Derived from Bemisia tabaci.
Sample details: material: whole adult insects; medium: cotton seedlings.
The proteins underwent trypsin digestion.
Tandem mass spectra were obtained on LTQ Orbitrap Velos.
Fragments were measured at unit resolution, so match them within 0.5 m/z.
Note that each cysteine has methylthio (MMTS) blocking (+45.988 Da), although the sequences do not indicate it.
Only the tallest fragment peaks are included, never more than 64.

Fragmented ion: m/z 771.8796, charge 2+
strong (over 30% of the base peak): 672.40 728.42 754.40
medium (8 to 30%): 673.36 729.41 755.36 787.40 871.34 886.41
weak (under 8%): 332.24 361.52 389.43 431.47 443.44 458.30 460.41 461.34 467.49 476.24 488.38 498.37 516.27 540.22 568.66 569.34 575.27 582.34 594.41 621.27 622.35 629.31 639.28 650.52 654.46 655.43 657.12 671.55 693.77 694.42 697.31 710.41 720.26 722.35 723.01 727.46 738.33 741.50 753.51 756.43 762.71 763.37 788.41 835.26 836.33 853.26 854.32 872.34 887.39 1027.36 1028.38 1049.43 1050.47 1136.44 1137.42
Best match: VGSYSYVDPSGQKR
Probability correct: 0.99
Calculated mass: 1541.7474 Da | Error: -1.8 ppm | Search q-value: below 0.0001 | From protein: Cuticular protein (BEMITA_LOCUS6407, A0A9P0AA64) | Organism: Bemisia tabaci | Precursor neutral mass: 1541.745 Da | Order taken from the database: S3-Y4, P9-R14
Assignments: 672.40 y6; 787.40 y7 +D; 886.41 y8 +V; 1049.43 y9 +Y; 1136.44 y10 +S; 693.77 y12^2+ +SY; 722.35 y13^2+ +G; 657.12 b6; 871.34 b8 +VD; 655.43 y6-17; 639.28 b6-18; 738.33 b7-18; 853.26 b8-18; 673.36 y6 M+1; 788.41 y7 M+1; 854.32 b8-18 M+1; 872.34 b8 M+1; 887.39 y8 M+1; 1050.47 y9 M+1; 1137.42 y10 M+1